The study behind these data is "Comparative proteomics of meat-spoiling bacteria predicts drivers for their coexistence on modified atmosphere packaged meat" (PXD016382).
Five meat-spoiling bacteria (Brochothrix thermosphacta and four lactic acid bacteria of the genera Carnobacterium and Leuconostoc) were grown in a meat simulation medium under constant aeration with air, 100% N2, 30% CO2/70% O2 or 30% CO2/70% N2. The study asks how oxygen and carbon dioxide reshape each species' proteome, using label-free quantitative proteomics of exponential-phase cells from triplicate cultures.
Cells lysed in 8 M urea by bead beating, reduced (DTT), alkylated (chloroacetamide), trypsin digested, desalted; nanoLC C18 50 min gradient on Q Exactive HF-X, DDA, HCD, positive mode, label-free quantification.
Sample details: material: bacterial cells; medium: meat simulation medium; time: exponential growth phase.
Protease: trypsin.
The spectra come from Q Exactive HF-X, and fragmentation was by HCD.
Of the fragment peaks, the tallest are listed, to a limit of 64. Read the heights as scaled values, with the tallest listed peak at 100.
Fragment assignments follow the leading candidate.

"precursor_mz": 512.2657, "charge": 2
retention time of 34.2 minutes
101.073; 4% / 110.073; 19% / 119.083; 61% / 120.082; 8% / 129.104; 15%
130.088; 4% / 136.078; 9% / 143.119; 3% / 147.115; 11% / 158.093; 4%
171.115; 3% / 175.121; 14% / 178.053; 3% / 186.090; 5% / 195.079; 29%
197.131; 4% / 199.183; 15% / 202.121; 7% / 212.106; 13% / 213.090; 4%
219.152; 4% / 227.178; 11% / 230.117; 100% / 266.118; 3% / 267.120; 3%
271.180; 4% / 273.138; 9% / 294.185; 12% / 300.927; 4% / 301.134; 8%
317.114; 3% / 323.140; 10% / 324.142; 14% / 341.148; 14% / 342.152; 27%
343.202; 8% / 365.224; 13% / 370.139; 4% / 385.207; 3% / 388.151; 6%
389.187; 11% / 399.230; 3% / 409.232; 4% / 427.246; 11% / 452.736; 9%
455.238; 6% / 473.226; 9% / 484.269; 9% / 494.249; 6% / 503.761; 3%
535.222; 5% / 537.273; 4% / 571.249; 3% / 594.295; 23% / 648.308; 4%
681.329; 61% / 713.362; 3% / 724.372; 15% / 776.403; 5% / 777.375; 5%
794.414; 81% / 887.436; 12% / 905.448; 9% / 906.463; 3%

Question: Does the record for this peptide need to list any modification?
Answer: No, none.

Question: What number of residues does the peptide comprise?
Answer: Peptide length = 10 residues.

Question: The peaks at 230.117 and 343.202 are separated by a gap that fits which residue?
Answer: The gap is 113.085, which matches leucine or isoleucine (L/I), residue mass 113.084.

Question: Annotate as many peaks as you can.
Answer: y(1) at 147.115; y(2) at 294.185; y(3) at 365.224; y(5) at 537.273; y(6) at 594.295; y(7) at 681.329; y(8) at 794.414; b(2) at 230.117; b(3) at 343.202; y(1)-H2O at 129.104; y(1)-NH3 at 130.088; y(8)-H2O at 776.403; y(9)-NH3 at 905.448; y(9)-H2O^2 at 452.736; b(2)-H2O at 212.106; b(2)-NH3 at 213.090; a(2) at 202.121; internal-SGGD at 317.114; Q immonium at 101.073; F immonium at 120.082

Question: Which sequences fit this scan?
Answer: TQLSGGDAFK (0.99)

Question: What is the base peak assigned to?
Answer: mz=230.117; ion=b(2); description=the first 2 residues (TQ), charge 1+

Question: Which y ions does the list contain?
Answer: y1, y2, y3, y5, y6, y7 and y8.

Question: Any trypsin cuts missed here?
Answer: None were missed.

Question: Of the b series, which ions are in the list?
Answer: b2 and b3.